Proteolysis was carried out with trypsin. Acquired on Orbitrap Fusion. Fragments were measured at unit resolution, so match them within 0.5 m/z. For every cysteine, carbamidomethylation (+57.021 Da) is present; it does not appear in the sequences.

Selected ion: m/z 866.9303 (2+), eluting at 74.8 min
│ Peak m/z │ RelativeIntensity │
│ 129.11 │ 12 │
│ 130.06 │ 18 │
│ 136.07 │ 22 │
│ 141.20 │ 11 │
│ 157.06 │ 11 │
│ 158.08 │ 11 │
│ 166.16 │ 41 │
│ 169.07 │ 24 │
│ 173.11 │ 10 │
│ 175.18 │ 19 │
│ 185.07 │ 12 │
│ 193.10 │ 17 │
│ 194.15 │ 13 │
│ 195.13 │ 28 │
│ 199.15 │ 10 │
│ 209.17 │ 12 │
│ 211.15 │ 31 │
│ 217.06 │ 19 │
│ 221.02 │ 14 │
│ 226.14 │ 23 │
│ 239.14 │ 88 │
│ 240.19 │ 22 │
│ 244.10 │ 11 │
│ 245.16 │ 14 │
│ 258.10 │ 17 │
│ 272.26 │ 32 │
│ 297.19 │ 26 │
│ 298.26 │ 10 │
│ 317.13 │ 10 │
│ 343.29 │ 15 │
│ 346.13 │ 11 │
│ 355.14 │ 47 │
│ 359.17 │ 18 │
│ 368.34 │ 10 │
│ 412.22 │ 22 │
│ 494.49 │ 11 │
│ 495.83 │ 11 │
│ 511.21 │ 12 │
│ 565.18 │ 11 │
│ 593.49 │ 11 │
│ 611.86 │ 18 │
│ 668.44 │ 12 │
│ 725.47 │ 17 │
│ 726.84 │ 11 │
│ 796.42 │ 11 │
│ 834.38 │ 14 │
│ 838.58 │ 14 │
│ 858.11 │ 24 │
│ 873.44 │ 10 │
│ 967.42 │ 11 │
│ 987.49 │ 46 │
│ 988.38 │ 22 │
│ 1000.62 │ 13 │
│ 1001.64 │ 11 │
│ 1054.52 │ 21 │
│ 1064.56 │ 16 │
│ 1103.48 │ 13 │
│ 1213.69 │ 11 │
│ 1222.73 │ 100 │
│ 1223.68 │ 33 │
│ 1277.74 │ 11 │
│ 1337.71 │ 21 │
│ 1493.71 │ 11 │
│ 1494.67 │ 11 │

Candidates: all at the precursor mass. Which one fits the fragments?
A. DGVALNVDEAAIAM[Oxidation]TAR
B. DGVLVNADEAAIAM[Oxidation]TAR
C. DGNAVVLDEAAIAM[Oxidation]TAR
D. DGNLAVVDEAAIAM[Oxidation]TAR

A

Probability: 99%
Fragment ions: 175.18 = y1+ | 565.18 = y5+ | 1064.56 = y10+ | 1277.74 = y12+ | 173.11 = b2+ | 272.26 = b3+ | 343.29 = b4+ | 157.06 = y1-H2O+ | 967.42 = b10-NH3+ | 1222.73 = b13-NH3+ | 244.10 = a3+ | 858.11 = prec-H2O++ | 1223.68 = b13-NH3+ 13C